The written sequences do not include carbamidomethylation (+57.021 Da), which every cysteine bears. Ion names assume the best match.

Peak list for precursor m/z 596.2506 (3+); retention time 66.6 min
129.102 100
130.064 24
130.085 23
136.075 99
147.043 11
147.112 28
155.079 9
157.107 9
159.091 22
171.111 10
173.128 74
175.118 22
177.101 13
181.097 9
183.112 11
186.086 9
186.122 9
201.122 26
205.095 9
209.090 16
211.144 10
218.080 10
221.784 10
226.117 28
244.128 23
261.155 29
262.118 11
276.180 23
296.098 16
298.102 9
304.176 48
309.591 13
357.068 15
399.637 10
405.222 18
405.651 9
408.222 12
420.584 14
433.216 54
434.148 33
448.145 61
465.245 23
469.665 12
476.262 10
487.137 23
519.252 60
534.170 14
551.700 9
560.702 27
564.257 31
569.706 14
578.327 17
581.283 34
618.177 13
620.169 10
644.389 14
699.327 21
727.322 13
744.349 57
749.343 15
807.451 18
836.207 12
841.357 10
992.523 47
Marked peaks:
- b4+, 433.216
- b5+, 564.257
- b2+, 261.155
- y1+, 175.118
- y1-H2O+, 157.107
Potential peptides:
#1 LFDGMSPSEMQEMER	probable, 90%
PTMs: none | Theoretical neutral mass: 1785.7372 Da | Precursor mass error: -4.0 ppm | Matched intensity: 10% | Bonds covered: 4 of 14 | Species: Nitrospira moscoviensis

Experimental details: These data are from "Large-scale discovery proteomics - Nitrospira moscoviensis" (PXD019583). In terms of species, the sample is from Nitrospira moscoviensis. Sample conditions: run type: fraction series; strain: M-1; genome: NZ_CP011801.1; material: cells; medium: NOB mineral salts medium with nitrite; setting: membrane bioreactor, steady state; extract: soluble protein fraction, high pH reversed-phase fractionated; fraction: high pH fraction 6. Peptides were generated by digestion with trypsin. Data were collected on Q Exactive.